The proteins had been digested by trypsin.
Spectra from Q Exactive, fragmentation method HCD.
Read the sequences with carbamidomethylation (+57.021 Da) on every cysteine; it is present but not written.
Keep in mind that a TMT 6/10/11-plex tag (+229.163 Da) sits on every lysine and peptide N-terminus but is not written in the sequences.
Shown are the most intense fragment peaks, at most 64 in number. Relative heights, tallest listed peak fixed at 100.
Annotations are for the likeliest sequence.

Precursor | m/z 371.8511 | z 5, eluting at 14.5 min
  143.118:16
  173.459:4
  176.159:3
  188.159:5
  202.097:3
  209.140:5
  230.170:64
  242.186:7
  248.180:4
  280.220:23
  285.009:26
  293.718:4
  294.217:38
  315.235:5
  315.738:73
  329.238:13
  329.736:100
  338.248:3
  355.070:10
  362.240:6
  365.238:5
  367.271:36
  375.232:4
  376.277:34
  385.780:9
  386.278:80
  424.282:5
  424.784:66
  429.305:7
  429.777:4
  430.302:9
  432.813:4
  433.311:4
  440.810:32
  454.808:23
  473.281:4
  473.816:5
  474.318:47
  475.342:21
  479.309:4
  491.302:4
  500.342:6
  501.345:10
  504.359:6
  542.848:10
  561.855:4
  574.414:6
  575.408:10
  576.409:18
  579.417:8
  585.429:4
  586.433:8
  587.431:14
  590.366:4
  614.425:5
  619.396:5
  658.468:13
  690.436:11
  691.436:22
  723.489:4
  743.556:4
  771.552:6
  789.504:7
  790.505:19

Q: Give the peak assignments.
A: y(1)+ at 376.277; y(2)++ at 367.271; y(3)++ at 424.784; y(4)++ at 474.318; y(5)++ at 542.848; b(1)+ at 587.431; b(1)++ at 294.217; b(2)+ at 658.468; b(2)++ at 329.736; b(3)+ at 771.552; b(3)++ at 386.278; b(4)++ at 454.808; b(6)++ at 561.855; a(3)+ at 743.556; cleaved tag at 230.170

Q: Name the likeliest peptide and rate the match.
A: KAIHVDKK, probability 99%

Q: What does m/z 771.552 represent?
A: The peak at m/z 771.552 is assigned to b(3)+, which represents the first 3 residues (KAI), charge 1+.